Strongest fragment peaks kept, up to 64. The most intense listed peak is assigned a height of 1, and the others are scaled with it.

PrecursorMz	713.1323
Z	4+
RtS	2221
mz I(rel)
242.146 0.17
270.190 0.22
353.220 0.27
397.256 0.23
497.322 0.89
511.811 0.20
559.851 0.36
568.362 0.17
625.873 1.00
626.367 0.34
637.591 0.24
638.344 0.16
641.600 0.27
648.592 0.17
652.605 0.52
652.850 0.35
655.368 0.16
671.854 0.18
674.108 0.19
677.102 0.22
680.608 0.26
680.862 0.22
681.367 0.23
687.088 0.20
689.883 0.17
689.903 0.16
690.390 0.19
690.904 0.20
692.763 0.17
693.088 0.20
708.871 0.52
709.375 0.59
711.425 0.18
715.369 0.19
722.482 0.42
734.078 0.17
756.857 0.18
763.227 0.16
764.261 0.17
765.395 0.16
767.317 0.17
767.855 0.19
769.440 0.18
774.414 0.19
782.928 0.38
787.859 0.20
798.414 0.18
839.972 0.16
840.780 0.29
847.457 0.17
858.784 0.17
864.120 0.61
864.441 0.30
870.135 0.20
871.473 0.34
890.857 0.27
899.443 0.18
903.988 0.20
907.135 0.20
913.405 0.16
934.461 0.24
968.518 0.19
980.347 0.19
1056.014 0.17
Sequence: LRLNPKAQTLDQWLEQHKGDFAQL
ID confidence: 0.90
Share of listed intensity explained: 32%; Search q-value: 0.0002; Organism: Mus musculus; Order not shown by the fragments: L1-R2, L3-N4, P5-A7, Q8-T9, L14-E15, Q16-K18, G19-A22, Q23-L24
Explained peaks: 270.190 b2 | 497.322 b4 | 397.256 b7²⁺ | 511.811 b9²⁺ | 568.362 b10²⁺ | 625.873 b11²⁺ | 689.903 b12²⁺ | 782.928 b13²⁺ | 903.988 b15²⁺ | 734.078 b18³⁺ | 864.120 b22³⁺ | 1056.014 y18-NH3²⁺ | 353.220 b6-NH3²⁺ | 774.414 b13-NH3²⁺ | 708.871 prec-NH3⁴⁺

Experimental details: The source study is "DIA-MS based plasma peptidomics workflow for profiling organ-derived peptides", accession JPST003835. Material from Mus musculus was analysed. Recorded for this sample: material: kidney; extract: endogenous peptide extract. Digestion protocol: none (no protease). MS/MS acquired on timsTOF HT.